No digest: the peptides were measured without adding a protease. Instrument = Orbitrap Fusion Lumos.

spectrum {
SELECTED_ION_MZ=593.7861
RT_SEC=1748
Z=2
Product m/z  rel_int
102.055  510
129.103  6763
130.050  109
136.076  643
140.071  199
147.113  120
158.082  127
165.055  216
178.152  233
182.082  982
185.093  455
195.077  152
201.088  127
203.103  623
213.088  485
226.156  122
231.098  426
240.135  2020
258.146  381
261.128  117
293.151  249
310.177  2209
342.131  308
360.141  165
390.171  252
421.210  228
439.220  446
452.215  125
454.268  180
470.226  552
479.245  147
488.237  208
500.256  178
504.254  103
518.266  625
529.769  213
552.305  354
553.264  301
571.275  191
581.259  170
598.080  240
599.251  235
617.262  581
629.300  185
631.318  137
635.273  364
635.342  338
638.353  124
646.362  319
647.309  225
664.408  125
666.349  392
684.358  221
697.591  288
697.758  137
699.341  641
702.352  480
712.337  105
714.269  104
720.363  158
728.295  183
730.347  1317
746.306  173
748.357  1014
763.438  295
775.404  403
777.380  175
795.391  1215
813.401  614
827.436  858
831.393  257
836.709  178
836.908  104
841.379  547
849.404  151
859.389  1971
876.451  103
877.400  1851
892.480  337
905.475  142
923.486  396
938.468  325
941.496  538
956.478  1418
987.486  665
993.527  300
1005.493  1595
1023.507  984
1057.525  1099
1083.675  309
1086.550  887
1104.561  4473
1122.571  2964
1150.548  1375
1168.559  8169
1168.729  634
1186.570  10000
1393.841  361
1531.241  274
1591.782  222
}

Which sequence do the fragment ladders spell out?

The 2+ precursor at m/z 593.7861 corresponds to a neutral mass of 1185.558 Da.

The y-ion series, read from the C-terminus, with a start of 19.018 (water plus a proton):
y1 182.082: +163.064 = Y
y2 310.177: +128.095 = K
y3 439.220: +129.043 = E
y4 552.305: +113.085 = L/I
y5 699.341: +147.036 = M(+15.99)
y6 827.436: +128.095 = K
y7 956.478: +129.042 = E
y8 1057.525: +101.047 = T
Going from the last y ion to the whole peptide (MH+): 129.04 = E

b series, N-terminal residue first, counted from a proton (1.007):
b2 231.098: +230.091 = a gap, perhaps E + T, or M + V
b3 360.141: +129.043 = E
b4 488.237: +128.096 = K
b5 635.273: +147.036 = M(+15.99)
b6 748.357: +113.084 = L/I
b7 877.400: +129.043 = E
b8 1005.493: +128.093 = K
End of the b ladder to MH+ - H2O: 163.06 = Y

The assignment is ETEKM(+15.99)IEKY, and calculation gives its mass as 1185.559 Da. The masses do not tell L from I, so that choice is not read from the ladders.

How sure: near certain
Fragment annotation: 182.082 [y1], 310.177 [y2], 439.220 [y3], 552.305 [y4], 699.341 [y5], 827.436 [y6], 956.478 [y7], 1057.525 [y8], 231.098 [b2], 360.141 [b3], 488.237 [b4], 635.273 [b5], 748.357 [b6], 877.400 [b7], 1005.493 [b8], 293.151 [y2-NH3], 421.210 [y3-H2O], 635.342 [y5-CH4SO], 763.438 [y6-CH4SO], 892.480 [y7-CH4SO], 938.468 [y7-H2O], 993.527 [y8-CH4SO], 213.088 [b2-H2O], 342.131 [b3-H2O], 470.226 [b4-H2O], 571.275 [b5-CH4SO], 617.262 [b5-H2O], 684.358 [b6-CH4SO], 730.347 [b6-H2O], 813.401 [b7-CH4SO], 859.389 [b7-H2O], 941.496 [b8-CH4SO], 987.486 [b8-H2O], 102.055 [a1], 203.103 [a2], 720.363 [a6], 849.404 [a7], 1186.570 [parent], 390.171 [M(+15.99)IE internal], 518.266 [EKM(+15.99)I internal], 136.076 [imm Y]